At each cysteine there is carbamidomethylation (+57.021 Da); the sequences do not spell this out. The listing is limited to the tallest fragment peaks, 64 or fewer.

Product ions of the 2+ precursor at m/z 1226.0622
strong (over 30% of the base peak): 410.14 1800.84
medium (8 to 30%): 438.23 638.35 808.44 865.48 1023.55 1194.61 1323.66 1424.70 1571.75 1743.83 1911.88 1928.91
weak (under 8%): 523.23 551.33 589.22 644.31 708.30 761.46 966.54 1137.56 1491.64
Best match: DFM[Oxidation]IQGGDFTEGNGTGGISIYGAK
Match confidence: 99%
Also possible: n/a
Elemental formula: C106H159N27O38S | Theoretical neutral mass: 2450.1060 Da | Mass error: +1.6 ppm | Share of listed intensity explained: 94% | Backbone bonds with an ion: 15 of 23
Ion assignments:
1800.84,y(19)
410.14,b(3)
1743.83,y(18)
1911.88,y(20)-NH3
1928.91,y(20)
1194.61,y(13)
1424.70,y(15)
638.35,y(6)
1571.75,y(16)
438.23,y(4)
1023.55,y(11)
865.48,y(9)
808.44,y(8)
1323.66,y(14)
966.54,y(10)
708.30,b(6)
551.33,y(5)
644.31,b(6)-CH4SO

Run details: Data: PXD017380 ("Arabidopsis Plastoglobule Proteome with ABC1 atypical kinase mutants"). The sample analysed here came from Arabidopsis thaliana. Sample details: strain: Col-0; time: 2.5 weeks growth; medium: soil, 16 hour photoperiod. Cleavage enzyme: trypsin. Data acquired on Q Exactive.